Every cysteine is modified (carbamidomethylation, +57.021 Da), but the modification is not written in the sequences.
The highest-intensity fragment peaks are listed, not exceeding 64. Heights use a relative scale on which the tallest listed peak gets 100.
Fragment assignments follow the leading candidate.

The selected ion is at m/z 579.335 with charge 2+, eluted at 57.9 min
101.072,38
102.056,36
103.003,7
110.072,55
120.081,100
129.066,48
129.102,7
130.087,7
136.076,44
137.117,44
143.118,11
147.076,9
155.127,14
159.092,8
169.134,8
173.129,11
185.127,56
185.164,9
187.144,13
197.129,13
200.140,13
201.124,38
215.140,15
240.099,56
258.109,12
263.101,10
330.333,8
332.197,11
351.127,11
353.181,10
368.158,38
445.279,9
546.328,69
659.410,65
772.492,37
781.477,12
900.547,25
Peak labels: 185.127: y1, 332.197: y2, 445.279: y3, 546.328: y4, 659.410: y5, 772.492: y6, 900.547: y7, 258.109: b2, 240.099: b2-H2O, 368.158: b3-H2O, 102.056: a1, 187.144: internal LT-CO, 197.129: internal LT-H2O, 215.140: internal LT, 101.072: Imm-Q, 120.081: Imm-F
Candidate sequences:
* EQQILTLFR[+10.0083], 99%
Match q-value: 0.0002; Source protein: Endoribonuclease LACTB2 (LACTB2, Q53H82); Precursor neutral mass: 1156.655 Da; Order taken from the database: E1-Q2

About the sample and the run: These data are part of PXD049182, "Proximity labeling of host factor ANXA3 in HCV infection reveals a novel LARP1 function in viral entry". Conditions of this sample: organism: Homo sapiens; hepatitis C virus; strain: Huh7.5; material: cell lysate streptavidin pull-down; extract: biotinylated proteins, streptavidin enrichment, in-gel trypsin digest. Enzyme used for proteolysis: trypsin. Instrument: Q Exactive (fragmentation by HCD).